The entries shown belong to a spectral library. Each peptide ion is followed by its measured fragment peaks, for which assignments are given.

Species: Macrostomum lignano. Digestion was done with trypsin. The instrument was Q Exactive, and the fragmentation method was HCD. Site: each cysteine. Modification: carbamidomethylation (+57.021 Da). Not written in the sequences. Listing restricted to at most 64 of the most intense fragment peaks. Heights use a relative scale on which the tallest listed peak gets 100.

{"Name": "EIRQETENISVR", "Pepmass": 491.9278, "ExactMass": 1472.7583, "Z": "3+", "data": [[102.06,48,"a1"],[112.09,4,"immonium R-NH3"],[129.07,7],[129.10,7],[130.05,7],[158.09,10,"y1-NH3"],[159.11,12,"SV-CO internal"],[175.12,44,"y1"],[185.09,5],[187.11,8,"SV internal"],[197.13,28],[200.14,10,"NI-CO internal"],[203.10,4,"ET-CO internal"],[210.62,10],[213.09,8,"ET-H2O internal"],[215.14,22,"a2"],[225.12,6,"b2-H2O"],[226.08,6],[228.13,5,"NI internal"],[231.10,4,"ET internal"],[241.15,6],[257.16,7,"y2-NH3"],[274.19,17,"y2"],[277.65,6],[297.16,5],[329.67,4],[343.67,5],[344.19,7,"y3-NH3"],[347.19,6],[361.19,5],[361.22,100,"y3"],[370.19,6,"b6-H2O(2+)"],[381.22,19,"b3-H2O"],[397.18,5],[398.25,6,"IRQ internal"],[399.23,6,"b3"],[452.23,5],[474.30,34,"y4"],[481.29,8],[484.29,6],[509.28,35,"b4-H2O"],[527.29,7,"b4"],[571.32,14,"y5-NH3"],[588.35,56,"y5"],[599.31,6],[607.81,6,"y10-NH3(2+)"],[610.33,10],[616.32,13,"y10(2+)"],[628.34,7,"a5"],[638.33,24,"b5-H2O"],[656.34,15,"b5"],[682.35,5],[699.38,7,"y6-H2O"],[700.36,15,"y6-NH3"],[717.39,19,"y6"],[721.36,12],[739.37,15,"b6-H2O"],[757.38,9,"b6"],[818.44,5,"y7"],[858.43,5,"a7"],[868.42,7,"b7-H2O"],[886.43,13,"b7"],[982.46,8,"b8-H2O"],[1000.47,14,"b8"]]}
Probability: 99%

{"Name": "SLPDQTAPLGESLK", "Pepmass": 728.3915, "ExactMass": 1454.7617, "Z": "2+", "data": [[101.07,17,"immonium Q"],[102.06,7,"immonium E"],[103.02,6],[104.07,8],[104.11,23],[110.07,12],[115.08,7],[120.08,25],[122.08,34],[127.09,9],[129.10,57,"y1-H2O"],[130.09,11,"y1-NH3"],[131.12,7],[134.99,21],[136.08,18],[143.12,7],[147.11,24,"y1"],[167.02,41],[169.09,6],[169.10,7],[173.13,57,"a2"],[174.16,8],[175.09,6],[175.12,20],[177.00,6],[183.15,6],[184.07,33],[185.09,18],[185.16,8],[197.13,6],[199.18,6],[200.14,8],[201.12,20,"b2"],[209.03,10],[210.03,6],[213.09,43],[213.16,6],[225.03,8],[230.11,14],[242.15,6],[244.09,7],[313.15,8],[341.15,48,"PDQ internal"],[347.23,12,"y3"],[353.16,7],[372.22,6,"y7(2+)"],[397.21,6,"PLGE internal"],[415.04,10],[424.18,13],[442.19,10,"PDQT internal"],[485.24,6],[495.22,15],[513.23,13,"PDQTA internal"],[513.28,9,"y10-H2O(2+)"],[533.29,16,"y5"],[619.33,11,"y12-H2O(2+)"],[628.33,27,"y12(2+)"],[743.43,100,"y7"],[814.47,34,"y8"],[915.52,27,"y9"],[1026.55,12,"y10-NH3"],[1043.57,12,"y10"],[1158.60,18,"y11"],[1255.65,14,"y12"]]}
Probability: 99%

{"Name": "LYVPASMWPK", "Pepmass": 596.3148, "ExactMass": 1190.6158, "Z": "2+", "data": [[101.07,5],[102.06,7],[110.07,9],[115.09,4],[120.08,41],[127.09,13],[129.10,23,"y1-H2O"],[136.08,100,"immonium Y"],[141.10,18],[143.12,8],[147.11,6,"y1"],[155.08,5],[159.09,14,"immonium W"],[169.10,6],[173.13,20],[175.09,6],[175.12,25],[181.06,7],[183.15,19],[187.14,13],[197.13,6],[199.07,10],[201.12,9],[211.14,14],[215.14,8],[217.08,6],[226.15,5,"y2-H2O"],[227.07,15],[231.11,5],[233.13,5],[244.17,17,"y2"],[245.08,24],[249.12,7],[249.16,76,"a2"],[256.13,10,"PAS internal"],[258.09,6],[259.11,10],[263.14,16],[269.16,5],[277.15,36,"b2"],[279.13,4],[287.14,6],[294.14,5],[312.15,5],[321.16,12],[330.17,7],[338.18,8],[369.16,4],[387.17,12,"PASM internal"],[408.71,10,"y7(2+)"],[430.24,7,"y3"],[437.25,7],[440.26,4],[537.31,6],[545.25,12],[573.25,6,"PASMW internal"],[584.32,15],[648.32,5,"y5"],[671.35,30],[744.41,5],[762.45,6],[816.41,16,"y7"],[834.41,27],[868.49,9]]}
Probability: 99%

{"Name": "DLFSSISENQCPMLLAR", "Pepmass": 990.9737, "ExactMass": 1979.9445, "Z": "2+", "data": [[103.05,4],[110.07,6],[120.08,100,"immonium F"],[129.10,12],[136.08,8],[158.09,4,"y1-NH3"],[159.08,3],[159.09,4],[169.13,3],[173.13,7],[175.12,32,"y1"],[183.11,5],[201.09,4],[201.12,63,"a2"],[205.10,3],[207.11,6,"FS-CO internal"],[217.08,4,"SE internal"],[217.10,5,"FS-H2O internal"],[229.12,42,"b2"],[229.13,3,"y2-NH3"],[233.16,4,"LF-CO internal"],[235.11,10,"FS internal"],[243.11,4,"NQ internal"],[243.13,4],[246.16,34,"y2"],[261.16,4,"LF internal"],[270.15,7],[271.13,5],[285.13,3],[286.12,13],[298.14,5],[303.17,3],[304.13,9,"FSS-H2O internal"],[322.14,3,"FSS internal"],[331.17,7],[342.18,3,"PML internal"],[348.19,3,"a3"],[357.18,3],[358.18,3,"b3-H2O"],[359.24,27,"y3"],[367.16,5],[376.19,28,"b3"],[385.17,7],[389.13,3,"CPM internal"],[411.22,3],[417.21,5],[418.20,3],[421.17,3],[445.21,8,"b4-H2O"],[459.18,3,"SENQ internal"],[463.22,7,"b4"],[472.32,9,"y4"],[487.22,3],[514.23,16],[532.24,10,"b5-H2O"],[602.35,3],[645.32,5,"b6-H2O"],[700.42,38,"y6"],[860.45,17,"y7"],[988.51,8,"y8"],[1102.55,11,"y9"],[1231.60,5,"y10"],[1318.63,18,"y11"],[1431.70,3,"y12"]]}
Probability: 90%

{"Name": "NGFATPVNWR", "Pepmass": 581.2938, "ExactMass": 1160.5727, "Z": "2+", "data": [[103.05,4],[115.09,3],[120.08,100,"immonium F"],[127.05,8],[129.10,6],[136.08,3],[143.12,4],[144.08,20,"a2"],[145.10,2,"AT-CO internal"],[151.22,2],[157.13,7],[158.09,5,"y1-NH3"],[169.10,3],[169.13,7,"PV-CO internal"],[171.11,4],[172.06,2],[172.07,31,"b2"],[173.09,6,"AT internal"],[175.12,13,"y1"],[177.10,10,"GF-CO internal"],[183.15,3],[185.13,6],[191.12,5,"FA-CO internal"],[197.13,6,"PV internal"],[205.10,5,"GF internal"],[219.11,4,"FA internal"],[260.10,17],[272.17,3],[273.13,5],[274.12,10],[284.10,4],[285.09,3],[301.13,11,"b3-H2O"],[302.11,14,"b3-NH3"],[304.29,5],[311.17,6,"PVN internal"],[319.14,44,"b3"],[336.19,10,"y5(2+)"],[351.20,2],[359.17,2],[361.20,5,"y2"],[372.17,2,"b4-H2O"],[373.15,2,"b4-NH3"],[414.56,2],[428.19,2],[458.21,6,"y3-NH3"],[466.95,2],[475.24,4,"y3"],[497.25,4,"PVNW internal"],[516.29,9],[557.80,2],[574.31,5,"y4"],[604.79,2],[615.36,3],[654.34,7,"y5-NH3"],[671.36,66,"y5"],[728.38,6],[751.66,7],[772.41,20,"y6"],[799.42,3],[825.43,5,"y7-H2O"],[843.45,41,"y7"],[909.18,3],[990.51,4,"y8"]]}
Probability: 99%